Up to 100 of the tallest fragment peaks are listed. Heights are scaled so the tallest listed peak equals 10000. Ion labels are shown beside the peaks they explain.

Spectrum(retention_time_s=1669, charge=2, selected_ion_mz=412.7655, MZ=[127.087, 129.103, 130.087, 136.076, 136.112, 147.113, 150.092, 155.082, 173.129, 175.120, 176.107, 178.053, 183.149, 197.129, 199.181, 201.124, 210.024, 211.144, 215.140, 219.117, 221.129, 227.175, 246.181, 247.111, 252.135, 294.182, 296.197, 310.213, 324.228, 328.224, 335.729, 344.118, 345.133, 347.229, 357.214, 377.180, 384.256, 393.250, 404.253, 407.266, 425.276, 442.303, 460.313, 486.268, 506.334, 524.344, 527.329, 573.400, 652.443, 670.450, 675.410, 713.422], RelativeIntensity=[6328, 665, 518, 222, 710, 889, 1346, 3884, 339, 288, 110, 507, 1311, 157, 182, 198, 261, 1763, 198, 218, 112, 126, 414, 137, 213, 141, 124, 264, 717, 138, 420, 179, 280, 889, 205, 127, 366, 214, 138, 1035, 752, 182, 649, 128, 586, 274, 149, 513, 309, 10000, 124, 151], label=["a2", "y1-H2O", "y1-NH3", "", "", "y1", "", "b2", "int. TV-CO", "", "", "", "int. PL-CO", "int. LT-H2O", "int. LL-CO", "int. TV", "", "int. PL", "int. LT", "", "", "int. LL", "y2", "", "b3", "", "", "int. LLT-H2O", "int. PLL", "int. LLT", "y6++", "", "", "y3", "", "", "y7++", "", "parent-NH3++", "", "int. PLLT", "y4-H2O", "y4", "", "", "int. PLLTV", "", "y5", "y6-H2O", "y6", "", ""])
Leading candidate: GPPLLTVK
Confidence in the match: 0.99
Precursor error: -0.4 ppm; Matched intensity: 82%; Protein: Uncharacterized protein (DDB_G0267804, Q55G58); Residues: 147-154; Precursor neutral mass: 823.516 Da; Order taken from the database: none

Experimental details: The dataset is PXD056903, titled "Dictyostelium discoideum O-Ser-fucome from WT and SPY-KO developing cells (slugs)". This one is from Dictyostelium discoideum. Sample conditions: strain: AX3; genotype: wild type; treatment: immunoprecipitation with anti-O-Ser-fucose antibody; extract: anti-FOS immunoprecipitate. The protein sample was treated with trypsin for digestion. Acquisition: HCD on Q Exactive Plus.